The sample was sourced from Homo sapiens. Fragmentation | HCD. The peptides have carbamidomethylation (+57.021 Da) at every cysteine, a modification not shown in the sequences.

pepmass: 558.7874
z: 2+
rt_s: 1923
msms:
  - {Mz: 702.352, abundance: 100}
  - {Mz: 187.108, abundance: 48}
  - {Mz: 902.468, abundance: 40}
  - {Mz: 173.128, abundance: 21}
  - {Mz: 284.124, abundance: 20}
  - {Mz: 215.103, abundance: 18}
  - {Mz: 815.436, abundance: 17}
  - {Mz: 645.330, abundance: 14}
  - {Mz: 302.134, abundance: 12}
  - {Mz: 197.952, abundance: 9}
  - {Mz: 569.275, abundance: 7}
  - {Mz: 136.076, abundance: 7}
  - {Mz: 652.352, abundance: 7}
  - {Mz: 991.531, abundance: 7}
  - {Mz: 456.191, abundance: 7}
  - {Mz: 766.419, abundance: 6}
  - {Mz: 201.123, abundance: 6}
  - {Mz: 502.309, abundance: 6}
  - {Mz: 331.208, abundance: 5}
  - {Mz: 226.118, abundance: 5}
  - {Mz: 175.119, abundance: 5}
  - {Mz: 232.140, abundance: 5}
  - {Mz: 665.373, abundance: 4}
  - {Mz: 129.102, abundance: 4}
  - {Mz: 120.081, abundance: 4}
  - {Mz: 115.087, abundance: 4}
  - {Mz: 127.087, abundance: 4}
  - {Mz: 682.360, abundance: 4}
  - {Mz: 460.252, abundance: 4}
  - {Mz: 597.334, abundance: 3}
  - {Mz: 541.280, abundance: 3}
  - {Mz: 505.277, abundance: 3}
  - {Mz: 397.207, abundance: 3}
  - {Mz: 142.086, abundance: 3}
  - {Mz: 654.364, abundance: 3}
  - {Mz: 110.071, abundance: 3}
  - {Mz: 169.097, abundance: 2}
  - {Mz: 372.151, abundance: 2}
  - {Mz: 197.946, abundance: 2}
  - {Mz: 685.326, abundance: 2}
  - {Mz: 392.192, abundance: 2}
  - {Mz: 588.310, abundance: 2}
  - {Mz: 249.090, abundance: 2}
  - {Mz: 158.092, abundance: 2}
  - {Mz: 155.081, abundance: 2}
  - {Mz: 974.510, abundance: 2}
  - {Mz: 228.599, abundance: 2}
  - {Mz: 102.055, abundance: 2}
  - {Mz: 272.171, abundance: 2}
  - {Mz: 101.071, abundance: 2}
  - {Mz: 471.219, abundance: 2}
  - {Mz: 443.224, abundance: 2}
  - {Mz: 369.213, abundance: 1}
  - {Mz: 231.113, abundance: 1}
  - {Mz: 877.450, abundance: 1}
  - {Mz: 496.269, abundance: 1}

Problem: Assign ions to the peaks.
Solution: 101.07 Imm-Q | 102.06 Imm-E | 158.09 y1-NH3 | 173.13 SI-CO internal | 175.12 y1 | 187.11 a2 | 201.12 SI internal | 215.10 b2 | 232.14 y2 | 284.12 b3-H2O | 302.13 b3 | 331.21 y3 | 372.15 GGQE internal | 397.21 b4-H2O | 443.22 y4-NH3 | 460.25 y4 | 588.31 y5 | 645.33 y6 | 685.33 y7-NH3 | 702.35 y7 | 815.44 y8 | 902.47 y9

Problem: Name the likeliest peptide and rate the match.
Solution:
- DVSIGGQEVGR (99%)

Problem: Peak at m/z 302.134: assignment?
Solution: The ion b3 accounts for m/z 302.134: the first 3 residues (DVS), charge 1+.